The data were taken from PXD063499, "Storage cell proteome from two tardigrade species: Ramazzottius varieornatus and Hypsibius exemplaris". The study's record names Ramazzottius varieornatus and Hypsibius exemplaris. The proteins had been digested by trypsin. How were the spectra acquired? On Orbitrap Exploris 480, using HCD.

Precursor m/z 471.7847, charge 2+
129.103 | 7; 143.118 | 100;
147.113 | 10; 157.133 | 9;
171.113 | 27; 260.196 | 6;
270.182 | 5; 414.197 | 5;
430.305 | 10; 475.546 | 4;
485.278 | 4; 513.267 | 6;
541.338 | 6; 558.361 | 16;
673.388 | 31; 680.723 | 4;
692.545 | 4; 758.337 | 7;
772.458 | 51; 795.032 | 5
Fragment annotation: 147.113 -> y1 +K, 260.196 -> y2 +I, 430.305 -> y4 +GL, 558.361 -> y5 +Q, 673.388 -> y6 +D, 772.458 -> y7 +V, 171.113 -> b2 +GI, 270.182 -> b3 +V, 513.267 -> b5 +DQ, 129.103 -> y1-H2O, 541.338 -> y5-NH3, 143.118 -> a2, 414.197 -> DQGL internal
Possible sequences:
1. GIVDQGLIK, near certain
Modifications: none
Molecular formula: C42H75N11O13
Monoisotopic mass: 941.5546 Da
Matched intensity: 88%
Bond coverage: 6 of 8
Protein: Ionotropic glutamate receptor C-terminal domain-containing protein (BV898_15523, A0A9X6RKT2)
Residues: 18-26
Protein's organism: Hypsibius exemplaris
Neutral mass: 941.555 Da
Specificity: one end was not made by the enzyme
Order not shown by the fragments: G1-I2, G6-L7